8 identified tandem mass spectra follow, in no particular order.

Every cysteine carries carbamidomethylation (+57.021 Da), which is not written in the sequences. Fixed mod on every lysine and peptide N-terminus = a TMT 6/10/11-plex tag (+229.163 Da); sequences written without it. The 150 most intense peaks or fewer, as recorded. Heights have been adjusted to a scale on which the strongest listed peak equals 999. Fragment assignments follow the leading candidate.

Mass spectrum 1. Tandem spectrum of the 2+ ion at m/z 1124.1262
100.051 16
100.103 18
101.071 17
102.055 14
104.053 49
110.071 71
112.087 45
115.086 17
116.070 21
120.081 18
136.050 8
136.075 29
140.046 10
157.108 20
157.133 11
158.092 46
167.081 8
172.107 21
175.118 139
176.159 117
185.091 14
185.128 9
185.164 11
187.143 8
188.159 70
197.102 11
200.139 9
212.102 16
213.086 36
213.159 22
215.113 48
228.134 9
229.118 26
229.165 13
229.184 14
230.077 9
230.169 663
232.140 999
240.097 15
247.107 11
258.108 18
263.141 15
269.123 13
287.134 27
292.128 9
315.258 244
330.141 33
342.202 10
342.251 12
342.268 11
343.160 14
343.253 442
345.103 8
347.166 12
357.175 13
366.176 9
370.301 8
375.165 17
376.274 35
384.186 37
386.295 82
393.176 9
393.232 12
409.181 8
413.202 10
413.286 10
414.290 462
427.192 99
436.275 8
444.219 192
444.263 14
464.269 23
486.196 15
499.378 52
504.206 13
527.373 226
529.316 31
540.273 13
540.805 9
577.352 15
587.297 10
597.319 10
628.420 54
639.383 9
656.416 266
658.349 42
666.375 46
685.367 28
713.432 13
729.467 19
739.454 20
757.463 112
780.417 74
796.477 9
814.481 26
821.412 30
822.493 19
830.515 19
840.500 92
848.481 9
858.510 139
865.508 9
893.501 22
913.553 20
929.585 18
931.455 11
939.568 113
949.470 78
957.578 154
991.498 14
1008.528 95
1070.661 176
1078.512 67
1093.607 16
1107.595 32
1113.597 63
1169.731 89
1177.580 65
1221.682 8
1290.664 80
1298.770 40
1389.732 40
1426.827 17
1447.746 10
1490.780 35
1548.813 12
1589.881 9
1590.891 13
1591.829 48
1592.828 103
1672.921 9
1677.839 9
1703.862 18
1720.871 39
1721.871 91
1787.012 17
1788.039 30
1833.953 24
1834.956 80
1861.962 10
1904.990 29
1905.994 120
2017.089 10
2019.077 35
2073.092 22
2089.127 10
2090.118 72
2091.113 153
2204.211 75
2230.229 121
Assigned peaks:
m/z 101.071: imm Q
m/z 102.055: imm E
m/z 112.087: imm R-NH3
m/z 136.075: imm Y
m/z 157.108: y1-H2O
m/z 157.133: int(AL-CO)
m/z 158.092: y1-NH3
m/z 175.118: y1
m/z 185.091: int(PD-CO)
m/z 185.128: int(AL)
m/z 185.164: int(VL-CO)
m/z 213.086: int(PD)
m/z 213.159: int(VL)
m/z 215.113: y2-NH3
m/z 229.118: int(VE)
m/z 230.169: cleaved tag
m/z 232.140: y2
m/z 240.097: int(EQ-H2O)
m/z 258.108: int(EQ)
m/z 292.128: int(QY)
m/z 315.258: a1
m/z 330.141: y3-NH3
m/z 342.202: int(LVE)
m/z 343.253: b1
m/z 347.166: y3
m/z 357.175: int(VEQ)
m/z 375.165: int(QYT-H2O)
m/z 386.295: a2
m/z 393.176: int(QYT)
m/z 414.290: b2
m/z 427.192: y4-NH3
m/z 444.219: y4
m/z 499.378: a3
m/z 527.373: b3
m/z 540.273: y5-NH3
m/z 628.420: a4
m/z 656.416: b4
m/z 658.349: y6
m/z 729.467: a5
m/z 739.454: b5-H2O
m/z 757.463: b5
m/z 821.412: y7
m/z 830.515: a6
m/z 840.500: b6-H2O
m/z 858.510: b6
m/z 929.585: a7
m/z 931.455: y8-H2O
m/z 939.568: b7-H2O
m/z 949.470: y8
m/z 957.578: b7
m/z 1070.661: b8
m/z 1078.512: y9
m/z 1169.731: b9
m/z 1177.580: y10
m/z 1290.664: y11
m/z 1298.770: b10
m/z 1389.732: y12
m/z 1426.827: b11
m/z 1490.780: y13
m/z 1589.881: b12
m/z 1590.891: b12 13C
m/z 1591.829: y14
m/z 1672.921: b13-H2O
m/z 1720.871: y15
m/z 1787.012: b14-NH3
m/z 1833.953: y16
m/z 1904.990: y17
Best candidate: LALETTVLVEQYTLPDGR
Estimated confidence: confident
Other candidates: none
Modified residues: only the fixed ones | Molecular formula: C98[13C]4H168N23[15N]O32 | Calculated mass: 2246.2361 Da | Order not shown by the fragments: T13-L14

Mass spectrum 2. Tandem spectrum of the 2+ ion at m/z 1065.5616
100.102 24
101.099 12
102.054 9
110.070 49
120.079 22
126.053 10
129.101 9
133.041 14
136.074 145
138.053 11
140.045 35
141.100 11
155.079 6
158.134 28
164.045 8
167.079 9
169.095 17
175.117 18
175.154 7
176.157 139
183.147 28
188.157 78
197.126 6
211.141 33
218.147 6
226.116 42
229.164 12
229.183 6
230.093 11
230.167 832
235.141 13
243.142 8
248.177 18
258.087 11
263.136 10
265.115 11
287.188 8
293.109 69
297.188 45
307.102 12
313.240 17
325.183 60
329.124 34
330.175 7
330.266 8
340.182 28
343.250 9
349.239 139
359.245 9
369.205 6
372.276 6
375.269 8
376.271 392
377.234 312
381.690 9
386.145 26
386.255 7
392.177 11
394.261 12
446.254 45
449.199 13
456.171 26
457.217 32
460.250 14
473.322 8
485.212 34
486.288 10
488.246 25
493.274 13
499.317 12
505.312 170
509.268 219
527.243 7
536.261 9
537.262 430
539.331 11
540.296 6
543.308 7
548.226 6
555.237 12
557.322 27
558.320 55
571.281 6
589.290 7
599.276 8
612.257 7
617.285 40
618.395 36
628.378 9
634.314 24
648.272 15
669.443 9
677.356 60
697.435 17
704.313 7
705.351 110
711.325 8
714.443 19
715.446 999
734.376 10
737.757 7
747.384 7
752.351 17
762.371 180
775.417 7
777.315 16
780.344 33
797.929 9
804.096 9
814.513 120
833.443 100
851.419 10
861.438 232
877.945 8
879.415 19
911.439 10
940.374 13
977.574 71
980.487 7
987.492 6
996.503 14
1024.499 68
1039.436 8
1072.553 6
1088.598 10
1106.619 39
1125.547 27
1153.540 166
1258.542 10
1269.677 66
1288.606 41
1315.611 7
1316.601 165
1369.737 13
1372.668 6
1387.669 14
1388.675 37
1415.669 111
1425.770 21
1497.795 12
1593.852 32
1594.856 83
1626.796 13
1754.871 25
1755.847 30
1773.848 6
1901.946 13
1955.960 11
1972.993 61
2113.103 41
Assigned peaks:
m/z 102.054: imm E
m/z 120.079: imm F
m/z 133.041: imm C(cam)
m/z 136.074: imm Y
m/z 141.100: int(PA-CO)
m/z 169.095: int(PA)
m/z 183.147: int(PL-CO)
m/z 197.126: int(VP)
m/z 211.141: int(PL)
m/z 226.116: int(PAG)
m/z 230.093: int(CP-CO)
m/z 230.167: cleaved tag
m/z 235.141: int(VY-CO)
m/z 258.087: int(CP)
m/z 263.136: int(VY)
m/z 265.115: int(YE-CO)
m/z 293.109: int(YE)
m/z 325.183: int(PAGV)
m/z 329.124: int(CPA)
m/z 340.182: int(PLE)
m/z 349.239: a1
m/z 359.245: y1-NH3
m/z 376.271: y1
m/z 377.234: b1
m/z 386.145: int(CPAG)
m/z 392.177: int(VYE)
m/z 449.199: int(GVYE)
m/z 456.171: int(YEY)
m/z 488.246: int(PAGVY)
m/z 505.312: y2
m/z 509.268: a2
m/z 537.262: b2
m/z 555.237: int(VYEY)
m/z 617.285: int(PAGVYE)
m/z 618.395: y3
m/z 634.314: b3
m/z 677.356: a4
m/z 697.435: y4-H2O
m/z 705.351: b4
m/z 715.446: y4
m/z 734.376: a5
m/z 762.371: b5
m/z 814.513: y5
m/z 833.443: a6
m/z 861.438: b6
m/z 977.574: y6
m/z 996.503: a7
m/z 1024.499: b7
m/z 1088.598: y7-H2O
m/z 1106.619: y7
m/z 1125.547: a8
m/z 1153.540: b8
m/z 1269.677: y8
m/z 1288.606: a9
m/z 1316.601: b9
m/z 1387.669: a10
m/z 1415.669: b10
m/z 1425.770: y10
m/z 1593.852: y12
Best candidate: FCPAGVYEYVPLEK
Estimated confidence: confident
Other candidates: none
Modified residues: only the fixed ones | Molecular formula: C95[13C]8H154N18[15N]2O26S | Calculated mass: 2129.1273 Da | Order not shown by the fragments: none

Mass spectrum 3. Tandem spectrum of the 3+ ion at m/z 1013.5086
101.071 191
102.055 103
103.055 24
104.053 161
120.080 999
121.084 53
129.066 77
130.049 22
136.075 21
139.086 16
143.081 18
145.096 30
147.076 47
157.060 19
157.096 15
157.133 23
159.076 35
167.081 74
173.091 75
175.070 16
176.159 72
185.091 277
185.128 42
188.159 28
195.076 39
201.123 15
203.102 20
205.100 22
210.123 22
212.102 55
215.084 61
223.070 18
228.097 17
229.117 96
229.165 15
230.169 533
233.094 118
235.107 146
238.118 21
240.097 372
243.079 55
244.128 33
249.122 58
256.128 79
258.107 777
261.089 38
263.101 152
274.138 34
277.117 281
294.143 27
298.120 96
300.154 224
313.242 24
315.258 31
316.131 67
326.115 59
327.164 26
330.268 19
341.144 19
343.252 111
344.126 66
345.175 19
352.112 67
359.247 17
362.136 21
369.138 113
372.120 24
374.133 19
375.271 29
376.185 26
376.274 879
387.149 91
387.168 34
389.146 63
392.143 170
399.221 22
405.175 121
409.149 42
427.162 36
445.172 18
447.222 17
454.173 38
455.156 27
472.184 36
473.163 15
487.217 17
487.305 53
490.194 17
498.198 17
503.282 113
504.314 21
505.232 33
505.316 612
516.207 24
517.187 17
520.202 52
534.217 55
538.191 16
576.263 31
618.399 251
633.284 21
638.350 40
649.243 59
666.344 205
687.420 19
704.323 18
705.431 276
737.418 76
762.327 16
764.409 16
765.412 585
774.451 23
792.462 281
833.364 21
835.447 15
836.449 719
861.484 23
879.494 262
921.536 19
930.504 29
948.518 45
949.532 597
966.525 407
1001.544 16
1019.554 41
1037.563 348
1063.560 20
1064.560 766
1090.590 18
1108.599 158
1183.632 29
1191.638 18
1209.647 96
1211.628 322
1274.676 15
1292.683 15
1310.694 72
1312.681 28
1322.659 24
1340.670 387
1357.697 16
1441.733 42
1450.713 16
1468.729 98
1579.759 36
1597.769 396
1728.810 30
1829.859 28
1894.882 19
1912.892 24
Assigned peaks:
m/z 101.071: imm Q
m/z 102.055: imm E
m/z 104.053: imm M
m/z 120.080: imm F
m/z 121.084: imm F 13C
m/z 136.075: imm Y
m/z 143.081: int(AA)
m/z 145.096: int(TA-CO)
m/z 147.076: int(SS-CO)
m/z 157.060: int(SS-H2O)
m/z 157.133: int(AL-CO)
m/z 159.076: int(AS)
m/z 173.091: int(TA)
m/z 175.070: int(SS)
m/z 185.091: int(TT-H2O)
m/z 185.128: int(AL)
m/z 201.123: int(SL)
m/z 203.102: int(TT)
m/z 205.100: int(MT-CO)
m/z 215.084: int(MT-H2O)
m/z 229.117: int(LD)
m/z 230.169: cleaved tag
m/z 233.094: int(MT)
m/z 235.107: int(DF-CO)
m/z 240.097: int(EQ-H2O)
m/z 243.079: int(EM-H2O)
m/z 244.128: int(TAA)
m/z 249.122: int(FE-CO)
m/z 256.128: int(TTA-H2O)
m/z 258.107: int(EQ)
m/z 261.089: int(EM)
m/z 263.101: int(DF)
m/z 274.138: int(TTA)
m/z 277.117: int(FE)
m/z 300.154: int(ALD)
m/z 315.258: a1
m/z 343.252: b1
m/z 344.126: int(EMT-H2O)
m/z 345.175: int(TTAA)
m/z 359.247: y1-NH3
m/z 362.136: int(EMT)
m/z 369.138: int(EQE-H2O)
m/z 374.133: int(DFE-H2O)
m/z 376.185: int(LDF)
m/z 376.274: y1
m/z 387.149: int(EQE)
m/z 389.146: int(QEM)
m/z 392.143: int(DFE)
m/z 399.221: int(VALD)
m/z 405.175: int(FEQ)
m/z 447.222: int(ALDF)
m/z 487.305: y2-H2O
m/z 490.194: int(QEMT)
m/z 503.282: b2
m/z 505.316: y2
m/z 520.202: int(DFEQ)
m/z 534.217: int(FEQE)
m/z 618.399: y3
m/z 638.350: a3
m/z 666.344: b3
m/z 687.420: y4-H2O
m/z 705.431: y4
m/z 737.418: a4
m/z 765.412: b4
m/z 774.451: y5-H2O
m/z 792.462: y5
m/z 836.449: b5
m/z 861.484: y6-H2O
m/z 879.494: y6
m/z 921.536: a6
m/z 948.518: y7-H2O
m/z 949.532: b6
m/z 966.525: y7
m/z 1019.554: y8-H2O
m/z 1037.563: y8
m/z 1064.560: b7
m/z 1090.590: y9-H2O
m/z 1108.599: y9
m/z 1183.632: a8
m/z 1191.638: y10-H2O
m/z 1209.647: y10
m/z 1211.628: b8
m/z 1292.683: y11-H2O
m/z 1310.694: y11
m/z 1312.681: a9
m/z 1322.659: b9-H2O
m/z 1340.670: b9
m/z 1441.733: y12
m/z 1450.713: b10-H2O
m/z 1468.729: b10
m/z 1579.759: b11-H2O
m/z 1597.769: b11
m/z 1728.810: b12
m/z 1829.859: b13
m/z 1912.892: b14-H2O
Best candidate: LCYVALDFEQEMTTAASSSSLEK
Estimated confidence: confident
Other candidates: none
Modified residues: only the fixed ones | Molecular formula: C126[13C]8H214N28[15N]2O45S2 | Calculated mass: 3037.5030 Da | Order not shown by the fragments: none

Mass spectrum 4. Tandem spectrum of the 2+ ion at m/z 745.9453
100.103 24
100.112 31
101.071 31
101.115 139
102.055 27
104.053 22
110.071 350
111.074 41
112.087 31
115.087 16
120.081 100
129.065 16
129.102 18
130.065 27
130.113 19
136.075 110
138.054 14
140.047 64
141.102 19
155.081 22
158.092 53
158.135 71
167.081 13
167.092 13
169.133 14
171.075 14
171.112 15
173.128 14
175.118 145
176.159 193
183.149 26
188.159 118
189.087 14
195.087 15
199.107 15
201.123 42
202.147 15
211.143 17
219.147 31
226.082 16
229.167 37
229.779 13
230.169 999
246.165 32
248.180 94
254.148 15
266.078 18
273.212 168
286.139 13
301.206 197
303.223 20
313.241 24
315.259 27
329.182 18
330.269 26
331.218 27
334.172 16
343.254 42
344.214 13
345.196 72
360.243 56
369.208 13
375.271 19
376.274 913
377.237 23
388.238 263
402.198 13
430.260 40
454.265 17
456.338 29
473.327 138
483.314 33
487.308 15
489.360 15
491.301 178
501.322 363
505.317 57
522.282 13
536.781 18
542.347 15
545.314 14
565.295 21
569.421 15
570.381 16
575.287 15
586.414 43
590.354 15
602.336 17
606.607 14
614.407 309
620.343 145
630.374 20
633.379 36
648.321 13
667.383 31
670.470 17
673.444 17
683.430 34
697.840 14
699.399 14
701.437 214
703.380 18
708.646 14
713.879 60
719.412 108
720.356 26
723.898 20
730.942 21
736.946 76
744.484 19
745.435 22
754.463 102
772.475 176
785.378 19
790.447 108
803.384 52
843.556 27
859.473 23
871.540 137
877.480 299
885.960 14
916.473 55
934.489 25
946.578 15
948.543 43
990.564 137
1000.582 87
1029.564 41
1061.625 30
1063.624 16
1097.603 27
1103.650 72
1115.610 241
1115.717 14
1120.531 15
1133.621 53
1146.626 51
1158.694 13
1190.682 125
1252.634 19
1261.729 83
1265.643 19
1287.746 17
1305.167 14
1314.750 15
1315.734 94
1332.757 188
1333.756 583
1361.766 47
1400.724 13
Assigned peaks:
m/z 102.055: imm E
m/z 171.112: int(AV)
m/z 173.128: int(SL-CO)
m/z 201.123: int(SL)
m/z 230.169: cleaved tag
m/z 273.212: a1
m/z 301.206: b1
m/z 360.243: a2
m/z 376.274: y1
m/z 388.238: b2
m/z 473.327: a3
m/z 483.314: b3-H2O
m/z 491.301: y2
m/z 501.322: b3
m/z 586.414: a4
m/z 602.336: y3-H2O
m/z 614.407: b4
m/z 620.343: y3
m/z 673.444: a5
m/z 683.430: b5-H2O
m/z 701.437: b5
m/z 719.412: y4
m/z 744.484: a6
m/z 754.463: b6-H2O
m/z 772.475: b6
m/z 790.447: y5
m/z 859.473: y6-H2O
m/z 871.540: b7
m/z 877.480: y6
m/z 990.564: y7
m/z 1000.582: b8
m/z 1097.603: b9-H2O
m/z 1103.650: y8
m/z 1115.610: b9
m/z 1190.682: y9
Best candidate: ASLLSAVEDK
Estimated confidence: confident
Other candidates: none
Modified residues: only the fixed ones | Molecular formula: C60[13C]8H117N13[15N]2O21 | Calculated mass: 1489.8758 Da | Order not shown by the fragments: none

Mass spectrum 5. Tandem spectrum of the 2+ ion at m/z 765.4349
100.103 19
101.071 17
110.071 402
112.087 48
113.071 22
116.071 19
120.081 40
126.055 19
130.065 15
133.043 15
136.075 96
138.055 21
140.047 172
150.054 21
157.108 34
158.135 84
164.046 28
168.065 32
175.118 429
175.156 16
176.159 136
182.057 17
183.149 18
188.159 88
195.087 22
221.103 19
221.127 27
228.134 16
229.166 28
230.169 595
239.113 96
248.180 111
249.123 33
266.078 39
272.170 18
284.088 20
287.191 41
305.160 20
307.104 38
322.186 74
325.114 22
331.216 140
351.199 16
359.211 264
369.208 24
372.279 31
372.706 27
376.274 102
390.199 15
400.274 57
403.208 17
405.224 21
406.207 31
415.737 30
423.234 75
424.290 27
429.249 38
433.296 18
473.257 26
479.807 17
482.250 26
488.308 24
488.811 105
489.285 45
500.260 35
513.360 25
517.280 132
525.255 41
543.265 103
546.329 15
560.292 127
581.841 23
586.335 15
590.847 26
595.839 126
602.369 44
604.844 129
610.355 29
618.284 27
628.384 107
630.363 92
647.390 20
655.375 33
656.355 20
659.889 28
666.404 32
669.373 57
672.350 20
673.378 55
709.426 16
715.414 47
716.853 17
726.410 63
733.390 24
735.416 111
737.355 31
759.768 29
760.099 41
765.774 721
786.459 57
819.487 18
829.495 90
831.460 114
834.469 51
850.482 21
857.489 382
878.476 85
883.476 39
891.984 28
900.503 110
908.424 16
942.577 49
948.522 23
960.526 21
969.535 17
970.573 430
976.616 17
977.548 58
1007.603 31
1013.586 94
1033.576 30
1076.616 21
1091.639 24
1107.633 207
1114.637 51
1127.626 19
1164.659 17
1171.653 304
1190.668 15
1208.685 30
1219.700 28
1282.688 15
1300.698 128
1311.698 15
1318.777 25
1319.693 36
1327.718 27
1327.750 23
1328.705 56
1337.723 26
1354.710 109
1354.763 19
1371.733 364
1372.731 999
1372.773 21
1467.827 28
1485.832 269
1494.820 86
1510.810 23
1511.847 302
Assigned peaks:
m/z 110.071: imm H
m/z 112.087: imm R-NH3
m/z 120.081: imm F
m/z 157.108: y1-H2O
m/z 175.118: y1
m/z 221.103: int(HT-H2O)
m/z 221.127: int(TF-CO)
m/z 228.134: int(IN)
m/z 230.169: cleaved tag
m/z 239.113: int(HT)
m/z 249.123: int(TF)
m/z 305.160: y2-NH3
m/z 322.186: y2
m/z 331.216: a1
m/z 359.211: b1
m/z 405.224: y3-H2O
m/z 406.207: y3-NH3
m/z 423.234: y3
m/z 489.285: a3
m/z 517.280: b3
m/z 543.265: y4-NH3
m/z 560.292: y4
m/z 586.335: y10++
m/z 595.839: b9-H2O++
m/z 602.369: a4
m/z 604.844: b9++
m/z 630.363: b4
m/z 656.355: y5-NH3
m/z 669.373: b10-H2O++
m/z 673.378: y5
m/z 786.459: y6
m/z 829.495: a6
m/z 857.489: b6
m/z 883.476: y7-NH3
m/z 900.503: y7
m/z 942.577: a7
m/z 970.573: b7
m/z 1013.586: y8
m/z 1107.633: b8
m/z 1114.637: y9
m/z 1171.653: y10
m/z 1190.668: b9-H2O
m/z 1208.685: b9
Best candidate: EGTINLIHTFR
Estimated confidence: confident
Other candidates: none
Modified residues: only the fixed ones | Molecular formula: C66[13C]4H113N18[15N]O19 | Calculated mass: 1528.8565 Da | Order not shown by the fragments: none

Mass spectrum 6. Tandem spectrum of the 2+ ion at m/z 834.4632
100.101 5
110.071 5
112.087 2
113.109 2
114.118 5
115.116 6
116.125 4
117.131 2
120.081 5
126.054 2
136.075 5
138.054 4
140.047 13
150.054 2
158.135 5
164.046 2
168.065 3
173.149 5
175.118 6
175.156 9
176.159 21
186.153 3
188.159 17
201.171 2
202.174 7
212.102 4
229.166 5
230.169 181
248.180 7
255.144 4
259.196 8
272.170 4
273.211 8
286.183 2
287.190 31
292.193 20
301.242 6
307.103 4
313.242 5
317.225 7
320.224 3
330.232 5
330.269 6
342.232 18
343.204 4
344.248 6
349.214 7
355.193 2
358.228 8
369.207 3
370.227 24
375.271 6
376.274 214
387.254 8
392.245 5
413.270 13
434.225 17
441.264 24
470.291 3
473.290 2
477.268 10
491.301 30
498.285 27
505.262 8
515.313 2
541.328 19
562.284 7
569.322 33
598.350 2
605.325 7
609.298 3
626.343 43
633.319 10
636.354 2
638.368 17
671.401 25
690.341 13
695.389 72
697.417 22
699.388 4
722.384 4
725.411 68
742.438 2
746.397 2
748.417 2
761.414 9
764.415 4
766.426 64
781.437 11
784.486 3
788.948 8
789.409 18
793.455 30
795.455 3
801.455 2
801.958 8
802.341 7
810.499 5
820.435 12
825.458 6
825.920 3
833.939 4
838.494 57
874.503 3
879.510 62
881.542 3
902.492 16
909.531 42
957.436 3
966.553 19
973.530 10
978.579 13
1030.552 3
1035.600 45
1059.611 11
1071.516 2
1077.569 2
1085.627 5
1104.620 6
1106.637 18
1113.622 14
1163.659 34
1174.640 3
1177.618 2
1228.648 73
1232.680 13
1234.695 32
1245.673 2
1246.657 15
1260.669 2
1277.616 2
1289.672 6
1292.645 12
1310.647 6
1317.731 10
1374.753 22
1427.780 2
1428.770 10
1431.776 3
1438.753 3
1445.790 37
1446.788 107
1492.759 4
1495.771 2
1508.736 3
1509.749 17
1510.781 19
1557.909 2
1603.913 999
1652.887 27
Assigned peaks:
m/z 120.081: imm F
m/z 230.169: cleaved tag
m/z 259.196: a1
m/z 287.190: b1
m/z 370.227: b2-CH4SO
m/z 376.274: y1
m/z 434.225: b2
m/z 441.264: b3-CH4SO
m/z 473.290: y2-H2O
m/z 477.268: a3
m/z 491.301: y2
m/z 498.285: b4-CH4SO
m/z 505.262: b3
m/z 562.284: b4
m/z 569.322: b5-CH4SO
m/z 605.325: a5
m/z 626.343: b6-CH4SO
m/z 633.319: b5
m/z 638.368: y3
m/z 690.341: b6
m/z 695.389: y4
m/z 725.411: b7-CH4SO
m/z 748.417: y5-H2O
m/z 761.414: a7
m/z 766.426: y5
m/z 789.409: b7
m/z 825.458: parent-H2O++
m/z 838.494: b8-CH4SO
m/z 874.503: a8
m/z 879.510: y6
m/z 902.492: b8
m/z 909.531: b9-CH4SO
m/z 966.553: b10-CH4SO
m/z 973.530: b9
m/z 978.579: y7
m/z 1030.552: b10
m/z 1035.600: y8
m/z 1106.637: y9
m/z 1113.622: b11-CH4SO
m/z 1163.659: y10
m/z 1177.618: b11
m/z 1228.648: b12-CH4SO
m/z 1234.695: y11
m/z 1292.645: b12
m/z 1317.731: y12-CH4SO
Best candidate: GM(ox)AGAGVLAGFDK
Estimated confidence: confident
Other candidates: none
Modified residues: oxidation on M2 | Molecular formula: C68[13C]8H124N16[15N]2O21S | Calculated mass: 1666.9118 Da | Order not shown by the fragments: none

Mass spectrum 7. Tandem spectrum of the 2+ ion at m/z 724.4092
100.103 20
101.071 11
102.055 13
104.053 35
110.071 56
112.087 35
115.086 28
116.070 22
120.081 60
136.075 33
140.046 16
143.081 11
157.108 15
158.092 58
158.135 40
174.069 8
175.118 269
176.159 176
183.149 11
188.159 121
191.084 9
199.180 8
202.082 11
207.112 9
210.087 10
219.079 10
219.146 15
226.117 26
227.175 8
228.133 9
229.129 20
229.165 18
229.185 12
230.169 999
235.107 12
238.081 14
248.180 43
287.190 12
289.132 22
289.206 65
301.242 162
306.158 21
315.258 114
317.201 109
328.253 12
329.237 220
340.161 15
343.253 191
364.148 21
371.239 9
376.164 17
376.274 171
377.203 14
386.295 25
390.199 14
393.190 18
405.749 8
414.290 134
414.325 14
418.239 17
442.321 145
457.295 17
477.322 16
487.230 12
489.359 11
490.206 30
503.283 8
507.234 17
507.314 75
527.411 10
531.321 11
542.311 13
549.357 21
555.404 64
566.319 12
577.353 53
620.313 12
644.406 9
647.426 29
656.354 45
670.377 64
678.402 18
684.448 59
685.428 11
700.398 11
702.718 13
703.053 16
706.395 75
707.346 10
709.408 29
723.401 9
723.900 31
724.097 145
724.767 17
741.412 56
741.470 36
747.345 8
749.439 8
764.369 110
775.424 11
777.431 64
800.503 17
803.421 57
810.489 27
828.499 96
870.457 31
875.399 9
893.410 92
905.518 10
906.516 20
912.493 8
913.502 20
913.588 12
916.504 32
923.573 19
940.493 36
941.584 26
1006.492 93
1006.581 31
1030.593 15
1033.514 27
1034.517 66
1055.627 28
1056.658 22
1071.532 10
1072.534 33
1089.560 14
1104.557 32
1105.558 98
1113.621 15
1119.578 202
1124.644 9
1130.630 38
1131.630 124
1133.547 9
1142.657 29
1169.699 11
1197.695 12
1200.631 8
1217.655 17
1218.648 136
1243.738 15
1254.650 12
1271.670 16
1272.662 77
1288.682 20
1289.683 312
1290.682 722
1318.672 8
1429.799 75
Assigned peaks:
m/z 102.055: imm E
m/z 104.053: imm M
m/z 112.087: imm R-NH3
m/z 157.108: y1-H2O
m/z 158.092: y1-NH3
m/z 175.118: y1
m/z 230.169: cleaved tag
m/z 289.132: y2-NH3
m/z 301.242: a1
m/z 306.158: y2
m/z 329.237: b1
m/z 376.164: y3-NH3
m/z 393.190: y3
m/z 414.325: a2
m/z 442.321: b2
m/z 490.206: y4-NH3
m/z 507.234: y4
m/z 527.411: a3
m/z 555.404: b3
m/z 620.313: y5
m/z 684.448: b4
m/z 707.346: y6
m/z 741.470: b5
m/z 747.345: y7-NH3
m/z 764.369: y7
m/z 800.503: a6
m/z 810.489: b6-H2O
m/z 828.499: b6
m/z 875.399: y8-H2O
m/z 893.410: y8
m/z 913.588: a7
m/z 923.573: b7-H2O
m/z 941.584: b7
m/z 1006.492: y9
m/z 1055.627: b8
m/z 1119.578: y10
m/z 1124.644: b9-H2O
m/z 1142.657: b9
Best candidate: VLIEGSINSMR
Estimated confidence: confident
Other candidates: none
Modified residues: only the fixed ones | Molecular formula: C59[13C]4H111N16[15N]O19S | Calculated mass: 1446.8067 Da | Order not shown by the fragments: none

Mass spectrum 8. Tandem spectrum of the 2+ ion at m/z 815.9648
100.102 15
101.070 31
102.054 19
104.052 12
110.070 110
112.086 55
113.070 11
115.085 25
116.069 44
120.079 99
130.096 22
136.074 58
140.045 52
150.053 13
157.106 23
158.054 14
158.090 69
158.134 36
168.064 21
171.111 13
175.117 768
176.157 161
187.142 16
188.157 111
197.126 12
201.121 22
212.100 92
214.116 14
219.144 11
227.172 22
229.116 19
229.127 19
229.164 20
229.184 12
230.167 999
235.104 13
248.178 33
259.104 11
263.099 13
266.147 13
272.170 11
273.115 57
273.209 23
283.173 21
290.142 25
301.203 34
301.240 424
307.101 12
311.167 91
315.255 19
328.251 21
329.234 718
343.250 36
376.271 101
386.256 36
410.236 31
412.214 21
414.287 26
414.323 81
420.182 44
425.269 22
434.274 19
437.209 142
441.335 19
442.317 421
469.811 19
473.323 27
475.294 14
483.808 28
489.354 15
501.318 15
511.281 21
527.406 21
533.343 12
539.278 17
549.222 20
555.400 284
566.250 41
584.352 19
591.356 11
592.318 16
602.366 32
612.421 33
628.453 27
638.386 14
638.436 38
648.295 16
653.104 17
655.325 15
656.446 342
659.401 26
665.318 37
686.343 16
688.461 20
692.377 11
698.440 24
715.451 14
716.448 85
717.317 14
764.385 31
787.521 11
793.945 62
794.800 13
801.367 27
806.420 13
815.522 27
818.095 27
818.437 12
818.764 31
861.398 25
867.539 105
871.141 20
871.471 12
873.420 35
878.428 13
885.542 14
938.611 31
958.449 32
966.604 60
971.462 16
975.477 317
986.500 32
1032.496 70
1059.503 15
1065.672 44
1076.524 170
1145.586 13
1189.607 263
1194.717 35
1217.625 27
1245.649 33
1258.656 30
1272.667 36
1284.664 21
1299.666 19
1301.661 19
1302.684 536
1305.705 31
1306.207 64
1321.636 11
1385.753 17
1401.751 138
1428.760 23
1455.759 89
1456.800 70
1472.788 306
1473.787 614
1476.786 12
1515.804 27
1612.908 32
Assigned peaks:
m/z 102.054: imm E
m/z 112.086: imm R-NH3
m/z 120.079: imm F
m/z 157.106: y1-H2O
m/z 158.090: y1-NH3
m/z 175.117: y1
m/z 201.121: int(VE-CO)
m/z 212.100: int(PN)
m/z 214.116: int(NV)
m/z 227.172: int(IL)
m/z 229.116: int(VE)
m/z 230.167: cleaved tag
m/z 235.104: int(FD-CO)
m/z 263.099: int(FD)
m/z 273.115: y2-NH3
m/z 290.142: y2
m/z 301.240: a1
m/z 311.167: int(PNV)
m/z 329.234: b1
m/z 410.236: int(PNVV)
m/z 412.214: int(TPNV)
m/z 414.323: a2
m/z 420.182: y3-NH3
m/z 425.269: int(ILTP)
m/z 437.209: y3
m/z 442.317: b2
m/z 527.406: a3
m/z 539.278: int(PNVVE)
m/z 549.222: y4-NH3
m/z 555.400: b3
m/z 566.250: y4
m/z 628.453: a4
m/z 638.436: b4-H2O
m/z 648.295: y5-NH3
m/z 656.446: b4
m/z 665.318: y5
m/z 686.343: int(PNVVEF)
m/z 764.385: y6
m/z 861.398: y7-NH3
m/z 867.539: b6
m/z 878.428: y7
m/z 938.611: a7
m/z 958.449: y8-NH3
m/z 966.604: b7
m/z 975.477: y8
m/z 1059.503: y9-NH3
m/z 1065.672: b8
m/z 1076.524: y9
m/z 1189.607: y10
m/z 1194.717: b9
m/z 1302.684: y11
m/z 1456.800: b11
Best candidate: VILTPNVVEFDR
Estimated confidence: confident
Other candidates: none
Modified residues: only the fixed ones | Molecular formula: C72[13C]4H124N17[15N]O21 | Calculated mass: 1629.9293 Da | Order not shown by the fragments: none

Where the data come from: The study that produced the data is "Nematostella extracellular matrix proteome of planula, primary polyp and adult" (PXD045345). The biological source of the sample is Nematostella vectensis. Enzyme used for proteolysis: trypsin. Mass spectrometer: Q Exactive.